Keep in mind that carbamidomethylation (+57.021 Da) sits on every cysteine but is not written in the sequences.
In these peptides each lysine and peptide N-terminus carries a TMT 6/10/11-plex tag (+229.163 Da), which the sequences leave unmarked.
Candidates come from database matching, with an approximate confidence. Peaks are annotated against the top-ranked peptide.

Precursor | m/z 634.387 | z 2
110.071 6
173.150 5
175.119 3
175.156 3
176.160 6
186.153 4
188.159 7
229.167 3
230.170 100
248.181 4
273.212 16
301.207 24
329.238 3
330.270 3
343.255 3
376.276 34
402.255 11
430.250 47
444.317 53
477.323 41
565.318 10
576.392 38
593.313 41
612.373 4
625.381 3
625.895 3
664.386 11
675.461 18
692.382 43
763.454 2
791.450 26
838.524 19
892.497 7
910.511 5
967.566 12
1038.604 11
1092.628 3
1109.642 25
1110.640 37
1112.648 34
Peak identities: 376.276 y1 | 477.323 y2 | 576.392 y3 | 675.461 y4 | 838.524 y5 | 967.566 y6 | 301.207 b1 | 430.250 b2 | 593.313 b3 | 692.382 b4 | 791.450 b5 | 892.497 b6 | 273.212 a1 | 402.255 a2 | 565.318 a3 | 664.386 a4 | 763.454 a5 | 625.381 parent-H2O++ | 230.170 whole tag
Putative peptide: AEYVVTK, probability 0.99
Molecular formula: C53[13C]8H100N10[15N]2O16; Bond coverage: 6 of 6; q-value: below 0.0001; Source protein: NADH dehydrogenase [ubiquinone] iron-sulfur protein 7, mitochondrial (Ndufs7, F7ELE5); Taxon: Rattus norvegicus; Neutral mass: 1266.759 Da

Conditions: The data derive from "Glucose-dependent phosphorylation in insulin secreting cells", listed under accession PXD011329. The sample was obtained from Rattus norvegicus. Recorded for this sample: strain: INS-1E; material: cell lysate; medium: Krebs-Ringer bicarbonate HEPES buffer; multiplexed conditions: high glucose 16.7 mM and low glucose 2.5 mM at 5, 30 and 60 min. enzyme=trypsin. Recorded on LTQ Orbitrap Elite.